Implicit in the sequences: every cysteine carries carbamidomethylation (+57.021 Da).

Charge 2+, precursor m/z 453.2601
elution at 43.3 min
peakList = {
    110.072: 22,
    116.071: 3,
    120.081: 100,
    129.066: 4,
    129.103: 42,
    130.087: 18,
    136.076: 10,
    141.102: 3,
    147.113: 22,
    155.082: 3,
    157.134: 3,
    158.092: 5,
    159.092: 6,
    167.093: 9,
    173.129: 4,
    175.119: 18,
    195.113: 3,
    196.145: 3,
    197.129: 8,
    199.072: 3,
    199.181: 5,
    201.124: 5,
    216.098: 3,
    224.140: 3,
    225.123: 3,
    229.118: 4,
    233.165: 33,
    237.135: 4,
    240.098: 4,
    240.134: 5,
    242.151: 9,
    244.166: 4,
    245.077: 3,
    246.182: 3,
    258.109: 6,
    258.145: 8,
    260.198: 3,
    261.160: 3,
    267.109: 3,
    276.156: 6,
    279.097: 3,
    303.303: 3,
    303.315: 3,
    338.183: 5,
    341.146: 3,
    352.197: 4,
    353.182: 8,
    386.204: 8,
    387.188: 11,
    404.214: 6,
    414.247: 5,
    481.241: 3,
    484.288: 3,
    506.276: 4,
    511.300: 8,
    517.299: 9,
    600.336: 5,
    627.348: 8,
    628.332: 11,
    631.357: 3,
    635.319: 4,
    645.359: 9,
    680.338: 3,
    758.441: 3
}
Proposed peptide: FIQLQEK
Posterior probability: 99%
Modified residues: none; Chemical formula: C42H68N10O12; Precursor mass error: +4.2 ppm; Intensity explained: 59%; Order not shown by the fragments: none
Peak identities: 147.11 = y1 | 276.16 = y2 | 404.21 = y3 | 517.30 = y4 | 645.36 = y5 | 758.44 = y6 | 261.16 = b2 | 129.10 = y1-H2O | 130.09 = y1-NH3 | 258.15 = y2-H2O | 386.20 = y3-H2O | 387.19 = y3-NH3 | 627.35 = y5-H2O | 628.33 = y5-NH3 | 484.29 = b4-H2O | 233.17 = a2 | 240.10 = int QE-H2O | 242.15 = int IQ | 258.11 = int QE | 120.08 = Imm-F

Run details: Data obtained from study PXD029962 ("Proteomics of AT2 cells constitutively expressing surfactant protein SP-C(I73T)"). Material from Mus musculus was analysed. Conditions of this sample: strain: C57BL/6J; material: isolated lung alveolar type 2 cells; genotype: wild type (WT/CreERT). For digestion, trypsin was used. Instrument: Q Exactive HF; fragmentation: HCD.